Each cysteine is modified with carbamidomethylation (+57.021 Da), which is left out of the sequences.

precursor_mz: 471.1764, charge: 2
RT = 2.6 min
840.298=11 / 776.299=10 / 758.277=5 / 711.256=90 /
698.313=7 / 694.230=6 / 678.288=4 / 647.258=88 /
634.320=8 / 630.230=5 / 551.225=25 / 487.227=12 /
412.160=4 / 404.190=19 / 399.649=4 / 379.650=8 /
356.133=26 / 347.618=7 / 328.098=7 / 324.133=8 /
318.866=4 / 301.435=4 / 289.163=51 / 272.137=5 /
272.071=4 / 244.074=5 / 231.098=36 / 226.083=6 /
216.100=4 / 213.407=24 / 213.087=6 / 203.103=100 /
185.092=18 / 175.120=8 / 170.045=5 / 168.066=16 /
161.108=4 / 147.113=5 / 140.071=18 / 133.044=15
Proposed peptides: {"TECM(ox)DNR": 0.99}
PTMs: oxidation on M4; Chemical formula: C33H56N12O16S2; Mass error: +0.4 ppm; Explained intensity: 75%; Bond coverage: 6 of 6; From protein: Fibrillin-1 (fbn1, A0AC58HW06); Position in protein: 2370-2376; Taxon: Danio rerio
Fragment ions:
840.298=11 = y6 / 776.299=10 = y6-CH4SO / 758.277=5 = ? / 711.256=90 = y5 /
698.313=7 = ? / 694.230=6 = y5-NH3 / 678.288=4 = ? / 647.258=88 = y5-CH4SO /
634.320=8 = ? / 630.230=5 = ? / 551.225=25 = y4 / 487.227=12 = y4-CH4SO /
412.160=4 = ? / 404.190=19 = y3 / 399.649=4 = ? / 379.650=8 = ? /
356.133=26 = y5++ / 347.618=7 = y5-NH3++ / 328.098=7 = ? / 324.133=8 = y5-CH4SO++ /
318.866=4 = ? / 301.435=4 = ? / 289.163=51 = y2 / 272.137=5 = y2-NH3 /
272.071=4 = ? / 244.074=5 = ? / 231.098=36 = b2 / 226.083=6 = ? /
216.100=4 = ? / 213.407=24 = ? / 213.087=6 = b2-H2O / 203.103=100 = a2 /
185.092=18 = ? / 175.120=8 = y1 / 170.045=5 = ? / 168.066=16 = ? /
161.108=4 = ? / 147.113=5 = ? / 140.071=18 = ? / 133.044=15 = imm(C(cam))

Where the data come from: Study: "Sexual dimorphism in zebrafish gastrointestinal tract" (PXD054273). This one is from Danio rerio. The sample was digested using trypsin. The instrument in this experiment was Q Exactive HF; ions were fragmented by HCD.